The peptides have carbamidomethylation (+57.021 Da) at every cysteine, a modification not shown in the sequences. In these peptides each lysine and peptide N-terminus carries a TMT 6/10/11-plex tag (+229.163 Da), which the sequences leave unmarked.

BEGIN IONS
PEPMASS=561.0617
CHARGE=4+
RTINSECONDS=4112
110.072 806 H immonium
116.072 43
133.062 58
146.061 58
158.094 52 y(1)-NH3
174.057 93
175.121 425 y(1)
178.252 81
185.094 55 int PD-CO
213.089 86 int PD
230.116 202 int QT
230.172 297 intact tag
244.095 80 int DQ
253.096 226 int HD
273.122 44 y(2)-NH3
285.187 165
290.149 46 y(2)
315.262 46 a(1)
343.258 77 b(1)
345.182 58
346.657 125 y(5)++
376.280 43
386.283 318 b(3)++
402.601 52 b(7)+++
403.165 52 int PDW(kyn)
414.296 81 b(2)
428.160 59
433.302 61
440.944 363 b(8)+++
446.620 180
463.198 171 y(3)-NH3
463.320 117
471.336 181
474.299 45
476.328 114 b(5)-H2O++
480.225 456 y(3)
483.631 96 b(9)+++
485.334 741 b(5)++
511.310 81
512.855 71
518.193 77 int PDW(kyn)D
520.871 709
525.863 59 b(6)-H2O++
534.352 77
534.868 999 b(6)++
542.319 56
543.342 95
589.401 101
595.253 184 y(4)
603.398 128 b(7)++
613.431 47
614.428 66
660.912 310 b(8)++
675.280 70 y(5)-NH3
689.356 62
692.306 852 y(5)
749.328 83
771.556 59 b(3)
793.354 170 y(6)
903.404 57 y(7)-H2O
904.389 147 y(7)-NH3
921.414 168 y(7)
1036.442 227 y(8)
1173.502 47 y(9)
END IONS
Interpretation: LAKPTVHDQTPDW(kyn)DR
Certainty: 90%
Chemical formula: C93[13C]8H159N25[15N]2O30
Calculated mass: 2240.1955 Da
Precursor error: +9.9 ppm
Intensity explained: 76%
Bond coverage: 13 of 14
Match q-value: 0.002
Taxon: Desulfitobacterium hafniense
Precursor neutral mass: 2240.218 Da
Order taken from the database: P4-T5

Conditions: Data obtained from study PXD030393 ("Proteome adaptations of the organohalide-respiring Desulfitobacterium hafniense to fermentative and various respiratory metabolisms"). Derived from Desulfitobacterium hafniense DCB-2. Proteins were proteolysed with trypsin. Instrument: Orbitrap Fusion Lumos; fragmentation: HCD.